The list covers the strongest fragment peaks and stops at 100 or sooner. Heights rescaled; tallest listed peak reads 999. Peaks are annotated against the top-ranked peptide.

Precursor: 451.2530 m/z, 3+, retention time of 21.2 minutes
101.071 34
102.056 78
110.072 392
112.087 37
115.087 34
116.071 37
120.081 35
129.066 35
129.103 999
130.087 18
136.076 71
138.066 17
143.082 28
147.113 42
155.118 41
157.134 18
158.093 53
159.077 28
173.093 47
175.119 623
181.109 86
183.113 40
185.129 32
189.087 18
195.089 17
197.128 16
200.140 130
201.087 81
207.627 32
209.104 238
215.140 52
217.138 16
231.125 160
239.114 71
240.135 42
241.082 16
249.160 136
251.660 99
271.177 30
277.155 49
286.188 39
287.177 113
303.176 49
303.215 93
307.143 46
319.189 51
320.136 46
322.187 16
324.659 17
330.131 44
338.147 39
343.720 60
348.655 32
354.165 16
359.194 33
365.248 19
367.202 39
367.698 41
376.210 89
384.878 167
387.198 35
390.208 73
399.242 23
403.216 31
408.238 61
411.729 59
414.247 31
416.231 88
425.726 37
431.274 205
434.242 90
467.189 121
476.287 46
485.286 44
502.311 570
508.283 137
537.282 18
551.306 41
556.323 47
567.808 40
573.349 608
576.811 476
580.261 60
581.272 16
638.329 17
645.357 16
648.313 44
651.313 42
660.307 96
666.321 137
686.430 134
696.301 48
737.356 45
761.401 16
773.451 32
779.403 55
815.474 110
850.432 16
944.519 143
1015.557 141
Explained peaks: 101.071 = Imm-Q, 102.056 = Imm-E, 110.072 = Imm-H, 112.087 = Imm-R-NH3, 115.087 = internal AA-CO, 143.082 = internal AA, 157.134 = internal LA-CO, 158.093 = y1-NH3, 173.093 = internal AE-CO, 175.119 = y1, 181.109 = internal HA-CO, 183.113 = b2-NH3, 185.129 = internal LA, 200.140 = b2, 201.087 = internal AE, 207.627 = y3-NH3++, 209.104 = internal HA, 251.660 = y4++, 286.188 = y2-NH3, 287.177 = y5++, 303.215 = y2, 319.189 = b3-H2O, 320.136 = internal HAE-H2O, 324.659 = b6-H2O++, 330.131 = internal AEE, 338.147 = internal HAE, 343.720 = y6++, 384.878 = y10+++, 390.208 = b7++, 408.238 = b4, 414.247 = y3-NH3, 425.726 = b8++, 431.274 = y3, 467.189 = internal HAEE, 485.286 = y4-NH3, 502.311 = y4, 508.283 = y9++, 537.282 = b5, 556.323 = y5-NH3, 567.808 = y10-H2O++, 573.349 = y5, 576.811 = y10++, 638.329 = a6, 648.313 = b6-H2O, 666.321 = b6, 686.430 = y6, 761.401 = b7-H2O, 779.403 = b7, 815.474 = y7, 944.519 = y8, 1015.557 = y9
What it could be:
- AKHAEELAAQKR - high, 98%
Molecular formula: C57H98N20O18
Monoisotopic mass: 1350.7368 Da
Precursor error: +0.3 ppm
Intensity explained: 66%
Bonds covered: 10 of 11
From protein: Cyclin-T1 (CCNT1, O60563)
Position in protein: 394-405

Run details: organism=Homo sapiens. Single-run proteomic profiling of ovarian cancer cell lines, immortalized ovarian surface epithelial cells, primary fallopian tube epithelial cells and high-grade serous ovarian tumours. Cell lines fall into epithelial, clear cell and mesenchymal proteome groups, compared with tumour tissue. Conditions of this sample: material: cell line; strain: PEO1. The digesting enzyme was trypsin. Fragmentation type: HCD.